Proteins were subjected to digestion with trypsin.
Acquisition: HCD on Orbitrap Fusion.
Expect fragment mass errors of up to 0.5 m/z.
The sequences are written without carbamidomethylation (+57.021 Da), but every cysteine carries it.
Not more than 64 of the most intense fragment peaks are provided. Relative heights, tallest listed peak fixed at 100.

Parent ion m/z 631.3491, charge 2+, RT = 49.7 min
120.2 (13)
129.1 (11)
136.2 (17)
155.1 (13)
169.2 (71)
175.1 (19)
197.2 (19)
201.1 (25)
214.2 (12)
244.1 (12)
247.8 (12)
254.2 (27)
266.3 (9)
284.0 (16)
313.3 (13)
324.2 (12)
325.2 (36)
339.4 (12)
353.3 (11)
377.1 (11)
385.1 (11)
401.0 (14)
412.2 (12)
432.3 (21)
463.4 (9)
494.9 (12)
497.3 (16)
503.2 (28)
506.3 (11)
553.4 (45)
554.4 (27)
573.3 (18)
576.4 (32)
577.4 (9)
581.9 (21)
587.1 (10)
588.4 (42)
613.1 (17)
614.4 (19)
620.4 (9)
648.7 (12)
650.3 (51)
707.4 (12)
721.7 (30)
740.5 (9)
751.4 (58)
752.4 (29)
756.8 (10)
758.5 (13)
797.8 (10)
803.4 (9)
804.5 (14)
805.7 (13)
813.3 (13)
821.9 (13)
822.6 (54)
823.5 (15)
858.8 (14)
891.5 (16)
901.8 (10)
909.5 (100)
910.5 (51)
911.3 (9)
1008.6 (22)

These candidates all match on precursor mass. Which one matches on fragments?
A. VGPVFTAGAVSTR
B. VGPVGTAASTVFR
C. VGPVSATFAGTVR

The answer is C, VGPVSATFAGTVR.

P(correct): 99%
Identified fragments:
mz,ion
120.2,Imm-F
129.1,a2
175.1,y1
254.2,b3
325.2,a4
353.3,b4
412.2,a5
432.3,y4
553.4,y11 2+
581.9,y12 2+
650.3,y6
751.4,y7
752.4,y7 13C
804.5,y8-H2O
822.6,y8
823.5,y8 13C
891.5,y9-H2O
909.5,y9
910.5,y9 13C
1008.6,y10